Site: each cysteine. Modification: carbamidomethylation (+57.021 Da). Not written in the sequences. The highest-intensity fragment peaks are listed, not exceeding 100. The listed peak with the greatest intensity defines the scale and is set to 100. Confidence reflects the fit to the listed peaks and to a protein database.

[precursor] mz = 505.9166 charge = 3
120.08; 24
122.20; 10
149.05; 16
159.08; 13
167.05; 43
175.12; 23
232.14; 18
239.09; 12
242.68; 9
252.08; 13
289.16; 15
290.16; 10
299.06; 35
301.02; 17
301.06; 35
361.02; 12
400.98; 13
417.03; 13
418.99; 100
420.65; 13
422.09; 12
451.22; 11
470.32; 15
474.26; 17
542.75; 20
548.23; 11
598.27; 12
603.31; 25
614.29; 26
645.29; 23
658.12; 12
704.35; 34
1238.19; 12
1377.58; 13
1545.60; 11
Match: FRQPGERPSGDGGR
Confidence: highly likely
Calculated mass: 1514.7338 Da; Matched intensity: 25%; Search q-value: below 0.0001; Protein match: Lipoprotein (NITMOv2_1951, A0A0K2GBP1); Position in protein: 198-211; Observed mass: 1514.728 Da
Identified fragments: [(120.08, "imm(F)"), (175.12, "y1"), (232.14, "y2"), (289.16, "y3"), (542.75, "y11++"), (548.23, "y6"), (598.27, "y12-NH3++"), (614.29, "b11++"), (645.29, "y7")]

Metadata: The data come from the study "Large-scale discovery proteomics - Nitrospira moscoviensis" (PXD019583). Sample source (organism): Nitrospira moscoviensis. Experimental condition: run type: fraction series; strain: M-1; genome: NZ_CP011801.1; material: cells; medium: NOB mineral salts medium with nitrite; setting: membrane bioreactor, steady state; extract: soluble protein fraction, high pH reversed-phase fractionated; fraction: high pH fraction 8. Peptides were produced with trypsin as the protease. The measurements were made on Q Exactive.